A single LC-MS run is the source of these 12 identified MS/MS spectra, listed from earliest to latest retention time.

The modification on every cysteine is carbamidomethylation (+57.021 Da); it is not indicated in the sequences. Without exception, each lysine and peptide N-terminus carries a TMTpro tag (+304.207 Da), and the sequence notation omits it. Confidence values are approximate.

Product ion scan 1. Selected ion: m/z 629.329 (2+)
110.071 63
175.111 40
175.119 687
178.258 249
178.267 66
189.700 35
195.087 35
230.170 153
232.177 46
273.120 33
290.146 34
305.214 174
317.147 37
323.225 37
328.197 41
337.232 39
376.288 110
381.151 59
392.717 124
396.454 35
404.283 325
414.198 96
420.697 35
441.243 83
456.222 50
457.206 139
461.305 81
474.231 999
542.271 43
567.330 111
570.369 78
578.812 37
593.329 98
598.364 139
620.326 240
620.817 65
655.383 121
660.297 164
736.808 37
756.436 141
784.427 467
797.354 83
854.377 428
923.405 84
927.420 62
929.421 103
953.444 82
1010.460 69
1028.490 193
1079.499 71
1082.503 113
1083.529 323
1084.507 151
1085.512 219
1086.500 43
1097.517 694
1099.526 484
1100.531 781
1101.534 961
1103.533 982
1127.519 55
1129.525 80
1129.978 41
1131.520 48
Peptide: VGHGEPSDR (prob. 99%)
Matched intensity: 45%; Protein's organism: Mus musculus; Order not fixed by the main ion series: none
Peak identities: 175.119 y1 | 290.146 y2 | 474.231 y4 | 660.297 y6 | 797.354 y7 | 854.377 y8 | 404.283 b1 | 461.305 b2 | 598.364 b3 | 655.383 b4 | 328.197 b4^2 | 784.427 b5 | 392.717 b5^2 | 441.243 b6^2 | 1083.529 b8 | 542.271 b8^2 | 273.120 y2-NH3 | 456.222 y4-H2O | 457.206 y4-NH3 | 376.288 a1 | 570.369 a3 | 756.436 a5 | 620.326 precursor-H2O^2 | 620.817 precursor-NH3^2 | 195.087 int(GH) | 381.151 int(GHGE) | 110.071 imm. H | 305.214 tag ion

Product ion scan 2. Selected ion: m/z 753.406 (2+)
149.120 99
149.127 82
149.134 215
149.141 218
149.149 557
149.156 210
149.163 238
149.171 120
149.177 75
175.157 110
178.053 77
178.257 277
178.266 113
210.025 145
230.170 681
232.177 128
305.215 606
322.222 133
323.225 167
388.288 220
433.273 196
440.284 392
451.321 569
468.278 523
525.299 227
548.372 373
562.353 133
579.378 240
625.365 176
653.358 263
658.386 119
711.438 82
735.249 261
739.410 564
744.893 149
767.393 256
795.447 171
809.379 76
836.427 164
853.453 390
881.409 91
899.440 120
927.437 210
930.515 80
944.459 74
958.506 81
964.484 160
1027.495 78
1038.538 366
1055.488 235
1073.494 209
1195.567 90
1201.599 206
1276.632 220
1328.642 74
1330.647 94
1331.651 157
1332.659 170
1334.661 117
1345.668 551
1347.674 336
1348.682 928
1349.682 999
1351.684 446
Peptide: YGQNCQK (prob. 99%)
Matched intensity: 35%; Protein's organism: Mus musculus; Order not fixed by the main ion series: none
Peak identities: 451.321 y1 | 579.378 y2 | 739.410 y3 | 853.453 y4 | 1038.538 y6 | 468.278 b1 | 525.299 b2 | 653.358 b3 | 927.437 b5 | 1055.488 b6 | 562.353 y2-NH3 | 836.427 y4-NH3 | 964.484 y5-NH3 | 440.284 a1 | 625.365 a3 | 899.440 a5 | 1027.495 a6 | 744.893 precursor-NH3^2 | 305.215 tag ion

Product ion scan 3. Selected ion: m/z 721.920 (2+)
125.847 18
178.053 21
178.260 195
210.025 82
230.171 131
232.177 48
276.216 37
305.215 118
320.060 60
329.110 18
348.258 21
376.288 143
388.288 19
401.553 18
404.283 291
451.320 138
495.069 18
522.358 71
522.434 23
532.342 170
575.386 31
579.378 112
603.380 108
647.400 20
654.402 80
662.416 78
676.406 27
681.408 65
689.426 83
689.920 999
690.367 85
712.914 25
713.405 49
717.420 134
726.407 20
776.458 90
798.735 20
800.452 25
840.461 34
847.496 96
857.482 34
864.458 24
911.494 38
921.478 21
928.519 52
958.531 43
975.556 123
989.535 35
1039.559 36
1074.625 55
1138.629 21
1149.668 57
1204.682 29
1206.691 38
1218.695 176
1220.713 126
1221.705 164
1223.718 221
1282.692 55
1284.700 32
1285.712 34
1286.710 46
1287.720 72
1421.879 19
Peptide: VQANM(+15.99)GAK (prob. 99%)
Matched intensity: 58%; Protein's organism: Mus musculus; Order not fixed by the main ion series: none
Peak identities: 451.320 y1 | 522.358 y2 | 579.378 y3 | 726.407 y4 | 840.461 y5 | 911.494 y6 | 1039.559 y7 | 404.283 b1 | 532.342 b2 | 603.380 b3 | 717.420 b4 | 864.458 b5 | 921.478 b6 | 662.416 y4-CH4SO | 776.458 y5-CH4SO | 847.496 y6-CH4SO | 975.556 y7-CH4SO | 857.482 b6-CH4SO | 928.519 b7-CH4SO | 376.288 a1 | 575.386 a3 | 689.426 a4 | 689.920 precursor-CH4SO^2 | 712.914 precursor-H2O^2 | 713.405 precursor-NH3^2 | 305.215 tag ion

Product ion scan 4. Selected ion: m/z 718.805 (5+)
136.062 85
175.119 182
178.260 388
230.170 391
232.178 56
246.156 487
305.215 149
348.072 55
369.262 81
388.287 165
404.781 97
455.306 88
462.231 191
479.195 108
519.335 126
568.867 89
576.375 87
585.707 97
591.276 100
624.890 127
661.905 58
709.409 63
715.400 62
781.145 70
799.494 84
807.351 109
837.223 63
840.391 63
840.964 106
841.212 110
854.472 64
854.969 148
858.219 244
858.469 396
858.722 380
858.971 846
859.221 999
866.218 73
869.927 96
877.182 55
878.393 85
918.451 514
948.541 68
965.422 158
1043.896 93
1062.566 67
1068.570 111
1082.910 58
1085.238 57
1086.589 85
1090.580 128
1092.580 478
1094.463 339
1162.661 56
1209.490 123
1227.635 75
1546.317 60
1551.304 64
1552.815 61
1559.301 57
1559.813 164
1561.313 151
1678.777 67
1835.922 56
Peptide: KATQVGEKPPKDESASEESEAR (prob. 99%)
Matched intensity: 32%; Protein's organism: Mus musculus; Order not fixed by the main ion series: G6-E7, P10-K11, S16-E17, S19-E20
Peak identities: 175.119 y1 | 246.156 y2 | 462.231 y4 | 591.276 y5 | 807.351 y7 | 878.393 y8 | 965.422 y9 | 1094.463 y10 | 1209.490 y11 | 869.927 y13^2 | 1835.922 y14 | 918.451 y14^2 | 1227.635 y17^2 | 369.262 b1^2 | 404.781 b2^2 | 455.306 b3^2 | 519.335 b4^2 | 568.867 b5^2 | 661.905 b7^2 | 585.707 b8^3 | 715.400 precursor-NH3^5 | 305.215 tag ion

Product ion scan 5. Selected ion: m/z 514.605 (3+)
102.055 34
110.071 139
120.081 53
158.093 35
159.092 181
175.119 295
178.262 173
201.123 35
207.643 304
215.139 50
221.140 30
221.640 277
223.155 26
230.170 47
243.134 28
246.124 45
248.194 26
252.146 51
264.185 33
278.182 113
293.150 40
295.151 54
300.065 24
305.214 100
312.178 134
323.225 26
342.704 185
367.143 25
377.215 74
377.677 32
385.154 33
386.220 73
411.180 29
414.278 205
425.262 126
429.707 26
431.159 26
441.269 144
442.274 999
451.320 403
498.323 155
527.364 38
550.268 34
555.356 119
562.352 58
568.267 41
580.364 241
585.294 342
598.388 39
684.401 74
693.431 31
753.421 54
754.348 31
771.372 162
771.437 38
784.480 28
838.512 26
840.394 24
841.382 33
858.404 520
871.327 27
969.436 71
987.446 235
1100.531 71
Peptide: HLESWCIHR (prob. 99%)
Matched intensity: 71%; Protein's organism: Mus musculus; Order not fixed by the main ion series: none
Peak identities: 175.119 y1 | 312.178 y2 | 425.262 y3 | 585.294 y4 | 293.150 y4^2 | 771.372 y5 | 858.404 y6 | 429.707 y6^2 | 987.446 y7 | 1100.531 y8 | 442.274 b1 | 221.640 b1^2 | 555.356 b2 | 278.182 b2^2 | 684.401 b3 | 342.704 b3^2 | 771.437 b4 | 386.220 b4^2 | 158.093 y1-NH3 | 295.151 y2-NH3 | 568.267 y4-NH3 | 754.348 y5-NH3 | 377.677 y5-NH3^2 | 840.394 y6-H2O | 841.382 y6-NH3 | 969.436 y7-H2O | 753.421 b4-H2O | 377.215 b4-H2O^2 | 550.268 b6-H2O^2 | 414.278 a1 | 527.364 a2 | 215.139 int(LE-CO) | 243.134 int(LE) | 411.180 int(CIH) | 102.055 imm. E | 110.071 imm. H | 159.092 imm. W | 305.214 tag ion

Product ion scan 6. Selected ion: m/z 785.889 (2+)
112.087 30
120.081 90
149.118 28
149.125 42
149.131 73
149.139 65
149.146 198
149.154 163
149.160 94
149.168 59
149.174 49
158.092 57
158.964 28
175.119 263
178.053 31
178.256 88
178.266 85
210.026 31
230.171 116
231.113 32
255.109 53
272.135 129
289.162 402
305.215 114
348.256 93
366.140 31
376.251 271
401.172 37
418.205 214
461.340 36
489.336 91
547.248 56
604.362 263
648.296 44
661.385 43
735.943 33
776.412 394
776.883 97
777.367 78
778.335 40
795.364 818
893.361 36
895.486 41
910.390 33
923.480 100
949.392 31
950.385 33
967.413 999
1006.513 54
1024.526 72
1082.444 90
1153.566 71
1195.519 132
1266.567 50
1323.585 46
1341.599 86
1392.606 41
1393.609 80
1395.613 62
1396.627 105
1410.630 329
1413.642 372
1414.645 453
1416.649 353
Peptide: ALDGDFTEENR (prob. 99%)
Matched intensity: 61%; Protein's organism: Mus musculus; Order not fixed by the main ion series: none
Peak identities: 175.119 y1 | 289.162 y2 | 418.205 y3 | 547.248 y4 | 648.296 y5 | 795.364 y6 | 910.390 y7 | 967.413 y8 | 1082.444 y9 | 1195.519 y10 | 376.251 b1 | 489.336 b2 | 604.362 b3 | 661.385 b4 | 776.412 b5 | 923.480 b6 | 1024.526 b7 | 1153.566 b8 | 158.092 y1-NH3 | 272.135 y2-NH3 | 778.335 y6-NH3 | 893.361 y7-NH3 | 950.385 y8-NH3 | 1006.513 b7-H2O | 348.256 a1 | 461.340 a2 | 895.486 a6 | 776.883 precursor-H2O^2 | 777.367 precursor-NH3^2 | 112.087 imm. R-NH3 | 120.081 imm. F | 305.215 tag ion

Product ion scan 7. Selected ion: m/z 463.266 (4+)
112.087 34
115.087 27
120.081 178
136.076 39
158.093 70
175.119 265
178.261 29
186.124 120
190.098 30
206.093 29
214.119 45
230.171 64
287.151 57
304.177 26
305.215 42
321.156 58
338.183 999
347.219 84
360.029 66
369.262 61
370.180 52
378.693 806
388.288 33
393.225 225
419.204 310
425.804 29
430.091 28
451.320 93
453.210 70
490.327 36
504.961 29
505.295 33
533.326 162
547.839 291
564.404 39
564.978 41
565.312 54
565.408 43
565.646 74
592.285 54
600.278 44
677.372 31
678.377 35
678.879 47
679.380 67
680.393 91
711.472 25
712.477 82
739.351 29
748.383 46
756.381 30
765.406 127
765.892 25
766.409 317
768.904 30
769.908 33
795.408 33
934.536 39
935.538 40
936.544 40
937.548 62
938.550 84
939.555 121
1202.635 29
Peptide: KLEDFRDYR (prob. 99%)
Matched intensity: 56%; Order not fixed by the main ion series: F5-R6
Peak identities: 175.119 y1 | 338.183 y2 | 453.210 y3 | 756.381 y5 | 378.693 y5^2 | 369.262 b1^2 | 425.804 b2^2 | 490.327 b3^2 | 547.839 b4^2 | 504.961 b7^3 | 158.093 y1-NH3 | 321.156 y2-NH3 | 592.285 y4-NH3 | 739.351 y5-NH3 | 370.180 y5-NH3^2 | 304.177 int(FR) | 419.204 int(DFR) | 112.087 imm. R-NH3 | 120.081 imm. F | 136.076 imm. Y | 305.215 tag ion | 505.295 b7^3+i

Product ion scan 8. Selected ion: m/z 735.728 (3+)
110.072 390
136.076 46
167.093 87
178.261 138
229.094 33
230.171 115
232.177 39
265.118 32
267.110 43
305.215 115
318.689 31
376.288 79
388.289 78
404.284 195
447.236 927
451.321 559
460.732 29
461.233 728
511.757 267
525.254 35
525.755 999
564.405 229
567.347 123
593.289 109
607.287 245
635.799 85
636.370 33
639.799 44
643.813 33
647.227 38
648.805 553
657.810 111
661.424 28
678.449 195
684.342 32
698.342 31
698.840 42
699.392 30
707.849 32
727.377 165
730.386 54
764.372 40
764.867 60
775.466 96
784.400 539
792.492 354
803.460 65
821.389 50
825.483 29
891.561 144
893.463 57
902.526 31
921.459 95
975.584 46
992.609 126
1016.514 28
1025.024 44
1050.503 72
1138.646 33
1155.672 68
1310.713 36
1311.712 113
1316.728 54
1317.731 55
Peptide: VYCGHEYTVNNLK (prob. 99%)
Matched intensity: 71%; Protein's organism: Mus musculus; Order not fixed by the main ion series: none
Peak identities: 451.321 y1 | 564.405 y2 | 678.449 y3 | 792.492 y4 | 891.561 y5 | 992.609 y6 | 1155.672 y7 | 404.284 b1 | 567.347 b2 | 727.377 b3 | 784.400 b4 | 921.459 b5 | 461.233 b5^2 | 1050.503 b6 | 525.755 b6^2 | 607.287 b7^2 | 657.810 b8^2 | 764.372 b10^2 | 821.389 b11^2 | 661.424 y3-NH3 | 775.466 y4-NH3 | 975.584 y6-NH3 | 1138.646 y7-NH3 | 648.805 b8-H2O^2 | 698.342 b9-H2O^2 | 376.288 a1 | 893.463 a5 | 229.094 int(NN) | 265.118 int(YT) | 267.110 int(HE) | 110.072 imm. H | 136.076 imm. Y | 305.215 tag ion | 698.840 b9-H2O^2+i | 764.867 b10^2+i

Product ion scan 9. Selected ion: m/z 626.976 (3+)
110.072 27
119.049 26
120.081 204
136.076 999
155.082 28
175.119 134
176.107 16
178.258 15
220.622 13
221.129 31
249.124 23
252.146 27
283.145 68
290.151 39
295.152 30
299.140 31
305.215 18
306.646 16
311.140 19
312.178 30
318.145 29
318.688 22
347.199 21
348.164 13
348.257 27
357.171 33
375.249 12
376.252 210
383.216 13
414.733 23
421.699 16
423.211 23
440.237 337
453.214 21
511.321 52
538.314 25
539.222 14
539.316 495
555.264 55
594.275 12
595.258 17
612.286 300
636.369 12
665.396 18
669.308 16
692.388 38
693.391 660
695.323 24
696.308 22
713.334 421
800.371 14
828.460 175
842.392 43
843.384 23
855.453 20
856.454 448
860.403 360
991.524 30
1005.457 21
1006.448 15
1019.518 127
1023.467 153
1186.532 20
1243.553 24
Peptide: AYPGYYFTGDGAHR (prob. 99%)
Matched intensity: 94%; Protein's organism: Mus musculus; Order not fixed by the main ion series: none
Peak identities: 175.119 y1 | 312.178 y2 | 383.216 y3 | 440.237 y4 | 220.622 y4^2 | 555.264 y5 | 612.286 y6 | 306.646 y6^2 | 713.334 y7 | 357.171 y7^2 | 860.403 y8 | 1023.467 y9 | 1186.532 y10 | 1243.553 y11 | 376.252 b1 | 539.316 b2 | 636.369 b3 | 693.391 b4 | 856.454 b5 | 1019.518 b6 | 295.152 y2-NH3 | 423.211 y4-NH3 | 594.275 y6-H2O | 595.258 y6-NH3 | 695.323 y7-H2O | 696.308 y7-NH3 | 348.164 y7-H2O^2 | 842.392 y8-H2O | 843.384 y8-NH3 | 421.699 y8-H2O^2 | 1005.457 y9-H2O | 1006.448 y9-NH3 | 348.257 a1 | 511.321 a2 | 665.396 a4 | 828.460 a5 | 991.524 a6 | 155.082 int(PG) | 221.129 int(FT-CO) | 249.124 int(FT) | 283.145 int(YF-CO) | 311.140 int(YF) | 318.145 int(YPG) | 110.072 imm. H | 120.081 imm. F | 136.076 imm. Y | 305.215 tag ion

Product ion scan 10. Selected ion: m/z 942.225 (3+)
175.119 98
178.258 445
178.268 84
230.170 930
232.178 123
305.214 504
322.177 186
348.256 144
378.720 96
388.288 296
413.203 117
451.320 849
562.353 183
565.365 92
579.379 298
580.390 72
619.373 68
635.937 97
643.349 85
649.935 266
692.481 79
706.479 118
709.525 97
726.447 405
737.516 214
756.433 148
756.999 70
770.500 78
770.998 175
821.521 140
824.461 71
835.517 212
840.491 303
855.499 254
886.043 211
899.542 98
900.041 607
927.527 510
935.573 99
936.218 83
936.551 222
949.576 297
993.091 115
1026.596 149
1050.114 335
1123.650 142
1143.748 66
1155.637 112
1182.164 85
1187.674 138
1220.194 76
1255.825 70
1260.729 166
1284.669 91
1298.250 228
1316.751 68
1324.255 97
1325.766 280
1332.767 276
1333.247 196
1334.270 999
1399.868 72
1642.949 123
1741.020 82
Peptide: KKELEEEVSNFQK (prob. 99%)
Matched intensity: 48%; Protein's organism: Mus musculus; Order not fixed by the main ion series: K2-E3
Peak identities: 451.320 y1 | 579.379 y2 | 726.447 y3 | 840.491 y4 | 927.527 y5 | 1026.596 y6 | 1155.637 y7 | 1284.669 y8 | 737.516 b1 | 649.935 b3^2 | 706.479 b4^2 | 770.998 b5^2 | 835.517 b6^2 | 900.041 b7^2 | 949.576 b8^2 | 993.091 b9^2 | 1050.114 b10^2 | 1123.650 b11^2 | 1187.674 b12^2 | 562.353 y2-NH3 | 709.525 a1 | 936.218 precursor-H2O^3 | 936.551 precursor-NH3^3 | 305.214 tag ion

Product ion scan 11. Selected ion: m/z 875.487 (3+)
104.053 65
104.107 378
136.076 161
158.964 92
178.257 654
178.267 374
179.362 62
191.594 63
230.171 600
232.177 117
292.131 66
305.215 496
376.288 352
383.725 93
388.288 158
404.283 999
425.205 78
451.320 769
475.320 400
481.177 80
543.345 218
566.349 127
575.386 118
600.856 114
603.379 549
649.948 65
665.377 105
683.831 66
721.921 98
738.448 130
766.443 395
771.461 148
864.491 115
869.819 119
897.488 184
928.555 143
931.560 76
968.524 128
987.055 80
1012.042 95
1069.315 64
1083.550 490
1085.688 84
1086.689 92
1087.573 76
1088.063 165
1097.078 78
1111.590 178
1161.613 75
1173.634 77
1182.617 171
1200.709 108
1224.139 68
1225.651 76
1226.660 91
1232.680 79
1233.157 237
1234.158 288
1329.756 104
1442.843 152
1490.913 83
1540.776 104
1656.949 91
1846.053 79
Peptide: VAQYMADVLEDSKDK (prob. 99%)
Matched intensity: 60%; Protein's organism: Mus musculus; Order not fixed by the main ion series: S12-K13
Peak identities: 451.320 y1 | 566.349 y2 | 1085.688 y4 | 543.345 y4^2 | 1200.709 y5 | 600.856 y5^2 | 1329.756 y6 | 665.377 y6^2 | 1442.843 y7 | 721.921 y7^2 | 771.461 y8^2 | 1656.949 y9 | 864.491 y10^2 | 404.283 b1 | 475.320 b2 | 603.379 b3 | 766.443 b4 | 897.488 b5 | 968.524 b6 | 1083.550 b7 | 1182.617 b8 | 1087.573 b14^2 | 376.288 a1 | 575.386 a3 | 738.448 a4 | 869.819 precursor-NH3^3 | 292.131 int(QY) | 481.177 int(YMAD) | 104.053 imm. M | 136.076 imm. Y | 305.215 tag ion | 1086.689 y4+i

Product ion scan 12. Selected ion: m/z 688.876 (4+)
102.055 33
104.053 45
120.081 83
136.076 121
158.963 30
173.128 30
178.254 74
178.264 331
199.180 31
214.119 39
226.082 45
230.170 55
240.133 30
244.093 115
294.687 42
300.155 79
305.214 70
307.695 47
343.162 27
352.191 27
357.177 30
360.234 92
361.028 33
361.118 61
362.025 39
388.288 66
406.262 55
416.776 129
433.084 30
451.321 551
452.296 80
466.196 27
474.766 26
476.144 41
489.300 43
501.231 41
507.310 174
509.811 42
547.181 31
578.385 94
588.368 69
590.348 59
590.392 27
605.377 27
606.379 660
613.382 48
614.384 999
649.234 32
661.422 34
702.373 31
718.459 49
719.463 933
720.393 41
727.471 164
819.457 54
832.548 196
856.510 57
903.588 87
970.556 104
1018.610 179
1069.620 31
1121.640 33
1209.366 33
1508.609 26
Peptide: TTVLLADMNDFGTVNEIYK (prob. 99%)
Matched intensity: 75%; Protein's organism: Mus musculus; Order not fixed by the main ion series: M8-T13
Peak identities: 451.321 y1 | 614.384 y2 | 307.695 y2^2 | 727.471 y3 | 856.510 y4 | 970.556 y5 | 1069.620 y6 | 406.262 b1 | 507.310 b2 | 606.379 b3 | 719.463 b4 | 832.548 b5 | 903.588 b6 | 1018.610 b7 | 489.300 b2-H2O | 588.368 b3-H2O | 578.385 a3 | 214.119 int(VN) | 226.082 int(NE-H2O) | 244.093 int(NE) | 300.155 int(LAD) | 343.162 int(VNE) | 357.177 int(NEI) | 361.118 int(DMN) | 476.144 int(DMND) | 102.055 imm. E | 104.053 imm. M | 120.081 imm. F | 136.076 imm. Y | 305.214 tag ion

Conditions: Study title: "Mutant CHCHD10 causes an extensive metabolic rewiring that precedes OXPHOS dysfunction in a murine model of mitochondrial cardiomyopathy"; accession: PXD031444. Material from Mus musculus was analysed. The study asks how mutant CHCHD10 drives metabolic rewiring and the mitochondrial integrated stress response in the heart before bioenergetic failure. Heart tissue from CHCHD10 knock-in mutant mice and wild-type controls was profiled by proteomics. Conditions of this sample: material: heart. Digest: trypsin. The peptide ions were fragmented by HCD; the mass spectrometer was Orbitrap Fusion Lumos.